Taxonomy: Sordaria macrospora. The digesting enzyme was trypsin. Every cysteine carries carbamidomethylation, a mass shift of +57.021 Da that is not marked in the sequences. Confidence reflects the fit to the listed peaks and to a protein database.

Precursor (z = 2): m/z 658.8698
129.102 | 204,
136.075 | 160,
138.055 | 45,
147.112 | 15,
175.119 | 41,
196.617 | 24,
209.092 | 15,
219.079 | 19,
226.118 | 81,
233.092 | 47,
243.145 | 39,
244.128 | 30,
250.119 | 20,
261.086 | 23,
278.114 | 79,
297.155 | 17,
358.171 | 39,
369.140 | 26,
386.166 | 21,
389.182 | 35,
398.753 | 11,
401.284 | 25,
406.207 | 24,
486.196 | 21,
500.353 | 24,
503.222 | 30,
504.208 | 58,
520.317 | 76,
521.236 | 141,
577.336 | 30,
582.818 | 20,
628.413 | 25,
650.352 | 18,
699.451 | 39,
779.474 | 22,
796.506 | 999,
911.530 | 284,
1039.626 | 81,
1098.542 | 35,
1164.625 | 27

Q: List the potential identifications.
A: YNKDPAQVLLR (confident)

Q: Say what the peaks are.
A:
- 136.075: imm(Y)
- 175.119: y1+
- 243.145: internal-NK
- 244.128: internal-KD
- 250.119: a2+
- 261.086: b2-NH3+
- 278.114: b2+
- 297.155: internal-PAQ
- 358.171: internal-NKD
- 389.182: b3-NH3+
- 398.753: y7++
- 401.284: y3+
- 406.207: b3+
- 500.353: y4+
- 503.222: b4-H2O+
- 504.208: b4-NH3+
- 520.317: y9++
- 521.236: b4+
- 577.336: y10++
- 628.413: y5+
- 650.352: parent-NH3++
- 699.451: y6+
- 779.474: y7-NH3+
- 796.506: y7+
- 911.530: y8+
- 1039.626: y9+

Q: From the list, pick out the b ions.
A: b2, b3 and b4.

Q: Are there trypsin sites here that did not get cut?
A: The number of missed sites is 1: after K3.

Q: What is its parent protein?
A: NADP-dependent oxidoreductase domain-containing protein (SMACR_04649, A0A8S8ZGR5), residues 360 to 370.